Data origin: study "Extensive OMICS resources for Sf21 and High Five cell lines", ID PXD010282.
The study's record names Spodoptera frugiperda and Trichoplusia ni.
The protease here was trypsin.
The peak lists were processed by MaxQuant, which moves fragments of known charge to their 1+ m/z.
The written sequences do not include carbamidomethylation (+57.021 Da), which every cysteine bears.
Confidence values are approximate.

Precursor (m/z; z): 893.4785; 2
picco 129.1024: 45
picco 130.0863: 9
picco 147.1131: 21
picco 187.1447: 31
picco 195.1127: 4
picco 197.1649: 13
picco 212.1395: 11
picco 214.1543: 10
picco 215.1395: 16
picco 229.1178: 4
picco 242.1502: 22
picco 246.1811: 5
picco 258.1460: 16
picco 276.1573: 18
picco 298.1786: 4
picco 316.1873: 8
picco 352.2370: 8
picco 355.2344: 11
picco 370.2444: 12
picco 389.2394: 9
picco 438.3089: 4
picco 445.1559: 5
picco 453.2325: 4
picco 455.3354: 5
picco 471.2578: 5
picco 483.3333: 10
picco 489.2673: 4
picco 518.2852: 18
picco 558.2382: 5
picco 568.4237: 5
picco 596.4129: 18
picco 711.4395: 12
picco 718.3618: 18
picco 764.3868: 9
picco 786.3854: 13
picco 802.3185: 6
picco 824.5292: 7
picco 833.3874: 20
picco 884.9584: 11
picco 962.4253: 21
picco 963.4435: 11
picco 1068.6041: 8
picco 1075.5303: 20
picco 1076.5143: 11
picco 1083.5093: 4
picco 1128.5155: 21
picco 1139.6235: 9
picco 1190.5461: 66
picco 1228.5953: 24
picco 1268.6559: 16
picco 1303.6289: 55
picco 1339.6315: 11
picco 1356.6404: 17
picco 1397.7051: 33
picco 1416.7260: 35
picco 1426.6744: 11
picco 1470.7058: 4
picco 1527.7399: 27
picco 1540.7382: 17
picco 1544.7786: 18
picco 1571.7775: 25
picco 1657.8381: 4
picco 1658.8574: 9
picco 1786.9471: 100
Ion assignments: y1 +K 147.11; y2 +E 276.16; y3 +I 389.24; y4 +E 518.29; y6 +AE 718.36; y7 +D 833.39; y8 +E 962.43; y9 +I 1075.53; y10 +D 1190.55; y11 +L 1303.63; y12 +L 1416.73; y13 +Q 1544.78; y14 +I 1657.84; b3 +KIQ 370.24; b4 +L 483.33; b5 +L 596.41; b6 +D 711.44; b7 +I 824.53; b9 +ED 1068.60; b10 +A 1139.62; b11 +E 1268.66; b12 +E 1397.71; y1-H2O 129.10; y1-NH3 130.09; y2-H2O 258.15; y13-NH3 1527.74; y13-NH3^2+ 764.39; b3-H2O 352.24; a4 455.34; precursor-NH3^2+ 884.96; int. IQ-CO 214.15; int. LD 229.12; int. IQ 242.15; int. IQL 355.23; int. EDAE 445.16
Best match: KIQLLDIEDAEEIEK - almost certain
PTMs: none
Theoretical neutral mass: 1784.9408 Da
Precursor mass error: +0.9 ppm
Explained intensity: 61%
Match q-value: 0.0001
Precursor neutral mass: 1784.942 Da